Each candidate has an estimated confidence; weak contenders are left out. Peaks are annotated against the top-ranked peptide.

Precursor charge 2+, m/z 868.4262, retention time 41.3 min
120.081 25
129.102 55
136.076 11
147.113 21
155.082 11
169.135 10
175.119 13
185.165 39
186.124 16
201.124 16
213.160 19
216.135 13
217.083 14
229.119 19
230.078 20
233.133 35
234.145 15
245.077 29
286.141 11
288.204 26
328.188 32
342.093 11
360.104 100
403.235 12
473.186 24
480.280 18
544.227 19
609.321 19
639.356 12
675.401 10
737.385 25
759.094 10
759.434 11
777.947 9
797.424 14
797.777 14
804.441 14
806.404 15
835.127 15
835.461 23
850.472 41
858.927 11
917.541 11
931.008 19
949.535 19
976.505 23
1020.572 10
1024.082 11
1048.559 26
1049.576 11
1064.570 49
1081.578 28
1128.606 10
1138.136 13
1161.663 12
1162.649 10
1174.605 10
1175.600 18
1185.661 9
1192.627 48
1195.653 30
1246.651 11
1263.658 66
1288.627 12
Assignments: 147.113 [y1], 480.280 [y4], 609.321 [y5], 737.385 [y6], 850.472 [y7], 949.535 [y8], 1064.570 [y9], 1192.627 [y10], 1263.658 [y11], 245.077 [b2], 360.104 [b3], 473.186 [b4], 544.227 [b5], 129.102 [y1-H2O], 1174.605 [y10-H2O], 1175.600 [y10-NH3], 1246.651 [y11-NH3], 342.093 [b3-H2O], 217.083 [a2], 185.165 [internal-VL-CO], 201.124 [internal-DL-CO], 213.160 [internal-VL], 229.119 [internal-DL], 328.188 [internal-DVL], 120.081 [imm(F)]
Best candidate: DEDLAQDVLQESFVK
Est. probability: 0.99
Modified residues: none
Molecular formula: C75H118N18O29
Monoisotopic mass: 1734.8312 Da
Precursor mass error: +3.8 ppm
Share of listed intensity explained: 56%
Bond coverage: 11 of 14
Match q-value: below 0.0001
Protein: RNA polymerase sigma factor (Celly_0584, F0RAM6)
Protein's organism: Cellulophaga lytica
Order taken from the database: D1-E2, S12-V14

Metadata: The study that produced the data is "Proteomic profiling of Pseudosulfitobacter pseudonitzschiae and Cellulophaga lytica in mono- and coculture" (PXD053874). Organisms in this study: Cellulophaga lytica and Pseudosulfitobacter pseudonitzschiae. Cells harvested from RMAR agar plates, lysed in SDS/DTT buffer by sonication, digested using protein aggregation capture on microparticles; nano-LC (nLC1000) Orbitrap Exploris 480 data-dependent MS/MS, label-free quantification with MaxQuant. The sample: material: cells from agar colonies; medium: RMAR agar (1.2% agar). Proteolysis was carried out with trypsin. Fragmentation by HCD; spectra measured on Orbitrap Exploris 480.